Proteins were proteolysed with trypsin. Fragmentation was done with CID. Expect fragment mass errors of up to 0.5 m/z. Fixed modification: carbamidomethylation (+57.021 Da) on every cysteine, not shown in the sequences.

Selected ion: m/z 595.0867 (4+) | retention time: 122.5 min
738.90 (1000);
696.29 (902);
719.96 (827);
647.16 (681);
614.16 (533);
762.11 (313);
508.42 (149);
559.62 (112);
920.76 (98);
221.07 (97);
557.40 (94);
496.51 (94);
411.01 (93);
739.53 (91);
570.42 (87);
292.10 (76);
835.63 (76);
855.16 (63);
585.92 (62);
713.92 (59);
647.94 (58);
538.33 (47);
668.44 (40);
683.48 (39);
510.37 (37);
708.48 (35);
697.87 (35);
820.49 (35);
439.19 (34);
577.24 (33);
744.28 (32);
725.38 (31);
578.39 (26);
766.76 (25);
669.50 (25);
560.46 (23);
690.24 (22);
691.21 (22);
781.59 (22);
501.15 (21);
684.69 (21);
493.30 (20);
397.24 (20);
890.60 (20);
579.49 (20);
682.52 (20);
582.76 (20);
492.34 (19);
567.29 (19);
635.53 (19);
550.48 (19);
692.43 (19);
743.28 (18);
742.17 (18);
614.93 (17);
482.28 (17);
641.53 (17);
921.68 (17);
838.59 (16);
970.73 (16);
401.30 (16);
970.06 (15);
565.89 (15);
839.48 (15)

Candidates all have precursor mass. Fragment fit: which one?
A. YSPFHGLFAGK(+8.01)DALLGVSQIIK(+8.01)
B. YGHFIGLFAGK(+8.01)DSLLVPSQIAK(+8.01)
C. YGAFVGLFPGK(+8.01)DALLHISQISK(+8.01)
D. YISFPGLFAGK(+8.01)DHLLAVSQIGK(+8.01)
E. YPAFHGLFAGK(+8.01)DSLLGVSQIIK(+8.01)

Best fit: C
b and y ions with a match: 5 for A, 5 for B, 24 for C, 5 for D and 5 for E.

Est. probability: 99%
Interpreted peaks:
  221.07 b2
  292.10 b3
  411.01 y7++
  439.19 b4
  508.42 y14+++
  538.33 b5
  557.40 y15+++
  559.62 y10++ or b16-H2O+++
  570.42 y5
  577.24 b6-H2O
  614.16 y17+++
  647.16 y18+++
  683.48 y6
  696.29 y19+++
  708.48 b7
  719.96 y20+++
  738.90 y21+++
  762.11 y14++
  820.49 y7
  835.63 y15++
  920.76 y17++